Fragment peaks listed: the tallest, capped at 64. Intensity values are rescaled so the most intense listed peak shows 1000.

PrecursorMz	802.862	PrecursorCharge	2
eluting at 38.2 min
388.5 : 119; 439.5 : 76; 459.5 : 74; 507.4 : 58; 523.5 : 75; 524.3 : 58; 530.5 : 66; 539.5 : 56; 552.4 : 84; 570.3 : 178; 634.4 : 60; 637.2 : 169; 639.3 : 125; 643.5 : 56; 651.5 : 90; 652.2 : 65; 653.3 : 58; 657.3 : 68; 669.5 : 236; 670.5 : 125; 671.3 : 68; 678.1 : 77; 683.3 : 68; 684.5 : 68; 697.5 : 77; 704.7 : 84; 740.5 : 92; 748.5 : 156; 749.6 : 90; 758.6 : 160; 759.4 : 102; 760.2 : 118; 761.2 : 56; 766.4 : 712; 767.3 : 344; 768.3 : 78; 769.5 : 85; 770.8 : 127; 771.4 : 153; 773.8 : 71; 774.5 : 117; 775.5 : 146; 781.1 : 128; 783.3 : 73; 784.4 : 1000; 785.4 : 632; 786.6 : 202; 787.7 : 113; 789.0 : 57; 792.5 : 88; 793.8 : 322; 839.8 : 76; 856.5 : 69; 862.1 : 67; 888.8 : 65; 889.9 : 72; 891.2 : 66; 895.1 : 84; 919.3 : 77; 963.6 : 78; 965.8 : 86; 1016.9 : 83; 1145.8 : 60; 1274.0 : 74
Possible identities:
  SPM(+15.99)QEEEDLAAGVGR | 0.90
Modified residues: oxidation on M3
Molecular formula: C64H105N19O27S
Theoretical neutral mass: 1603.7148 Da
Bond coverage: 3 of 14
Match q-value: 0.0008
Protein match: Ubiquitin carboxyl-terminal hydrolase BAP1 (BAP1, Q92560)
Protein positions: 369-383
Neutral mass: 1603.709 Da
Peak identities:
530.5	y_6
643.5	y_7
740.5	y_8-18
758.6	y_8
759.4	y_8 13C
793.8	parent-18^2+

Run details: The sample was prepared from Homo sapiens. Digestion: trypsin. The measurements used LTQ Orbitrap Velos as the mass spectrometer and CID for fragmentation. Expect fragment mass errors of up to 0.5 m/z.